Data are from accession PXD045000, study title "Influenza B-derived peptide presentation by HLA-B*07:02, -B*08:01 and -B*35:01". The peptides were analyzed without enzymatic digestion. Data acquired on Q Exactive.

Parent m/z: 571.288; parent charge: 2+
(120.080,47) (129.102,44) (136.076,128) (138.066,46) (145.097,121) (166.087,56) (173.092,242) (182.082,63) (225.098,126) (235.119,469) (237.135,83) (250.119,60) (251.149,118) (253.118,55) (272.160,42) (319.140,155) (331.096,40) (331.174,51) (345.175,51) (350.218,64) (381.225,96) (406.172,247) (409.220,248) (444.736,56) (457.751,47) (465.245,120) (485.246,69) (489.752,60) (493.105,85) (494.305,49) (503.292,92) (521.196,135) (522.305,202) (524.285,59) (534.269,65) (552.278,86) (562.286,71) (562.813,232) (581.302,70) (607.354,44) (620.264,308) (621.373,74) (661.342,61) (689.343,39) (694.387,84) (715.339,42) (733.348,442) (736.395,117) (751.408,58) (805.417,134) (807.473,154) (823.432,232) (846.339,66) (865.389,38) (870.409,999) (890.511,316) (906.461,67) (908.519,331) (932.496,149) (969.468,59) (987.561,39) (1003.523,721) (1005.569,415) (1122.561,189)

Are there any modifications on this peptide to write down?
No, there is none to report.

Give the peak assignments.
immonium Y	136.076
a2	145.097
b2	173.092
y1	182.082
int SH	225.098
int VH	237.135
int HL	251.149
b3	272.160
y2	319.140
int VHL	350.218
a4	381.225
y3	406.172
b4	409.220
int HLVD	465.245
y8(2+)	485.246
a5	494.305
y4	521.196
b5	522.305
parent-H2O(2+)	562.286
y5	620.264
b6	621.373
y6-H2O	715.339
y6	733.348
b7	736.395
b8-H2O	805.417
b8	823.432
y7	870.409
y8	969.468

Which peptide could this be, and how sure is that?
1) TAVHLVDSHY, probability 0.99

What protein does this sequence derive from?
GPN-loop GTPase 2 (GPN2, Q9H9Y4), residues 139 to 148.

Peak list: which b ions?
b2, b3, b4, b5, b6, b7 and b8.

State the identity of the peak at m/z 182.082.
Assignment for m/z 182.082: y1, i.e. the last residue (Y), charge 1+.

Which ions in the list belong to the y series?
y1, y2, y3, y4, y5, y6, y7 and y8.